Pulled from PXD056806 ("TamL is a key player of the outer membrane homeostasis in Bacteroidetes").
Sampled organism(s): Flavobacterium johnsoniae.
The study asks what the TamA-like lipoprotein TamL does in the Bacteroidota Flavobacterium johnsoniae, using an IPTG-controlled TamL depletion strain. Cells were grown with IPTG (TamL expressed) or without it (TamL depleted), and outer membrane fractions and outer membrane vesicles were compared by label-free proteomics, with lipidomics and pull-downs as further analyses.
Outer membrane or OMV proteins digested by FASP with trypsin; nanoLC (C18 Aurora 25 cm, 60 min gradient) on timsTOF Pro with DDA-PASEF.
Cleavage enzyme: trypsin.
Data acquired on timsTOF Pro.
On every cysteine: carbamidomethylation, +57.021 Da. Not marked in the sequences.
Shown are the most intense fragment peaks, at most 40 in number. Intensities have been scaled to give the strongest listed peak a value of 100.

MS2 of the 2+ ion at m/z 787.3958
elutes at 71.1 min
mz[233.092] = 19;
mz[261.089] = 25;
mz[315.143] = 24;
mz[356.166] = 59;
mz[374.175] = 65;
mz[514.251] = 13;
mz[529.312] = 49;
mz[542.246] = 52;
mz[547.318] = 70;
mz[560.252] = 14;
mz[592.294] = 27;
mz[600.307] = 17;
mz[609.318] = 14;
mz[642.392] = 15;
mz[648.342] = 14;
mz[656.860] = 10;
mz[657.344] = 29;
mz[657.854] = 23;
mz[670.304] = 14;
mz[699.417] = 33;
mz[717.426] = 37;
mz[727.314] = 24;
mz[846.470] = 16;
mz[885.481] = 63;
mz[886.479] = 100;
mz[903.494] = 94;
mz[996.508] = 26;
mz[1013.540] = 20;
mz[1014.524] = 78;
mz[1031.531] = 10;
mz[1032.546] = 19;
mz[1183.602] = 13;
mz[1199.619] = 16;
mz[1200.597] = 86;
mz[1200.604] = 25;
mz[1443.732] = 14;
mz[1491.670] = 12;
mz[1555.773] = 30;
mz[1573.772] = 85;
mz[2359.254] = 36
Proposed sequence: EMIWQ[-17.0265]GEGLGTLTR, probability 20%; EMIWQ[-17.0265]GEGIGTLTR, probability 20%
Labelled peaks for the leading candidate: 233.092 is a2, 261.089 is b2, 356.166 is b3-18, 374.175 is b3, 529.312 is y5-18, 542.246 is b4-18, 547.318 is y5, 560.252 is b4, 592.294 is y11-17^2, 642.392 is y6-18, 648.342 is y12-18^2, 657.344 is y12^2, 699.417 is y7-18, 717.426 is y7, 846.470 is y8, 885.481 is y9-18, 886.479 is y9-17, 903.494 is y9, 996.508 is y10-18, 1014.524 is y10, 1200.604 is y11, 1573.772 is p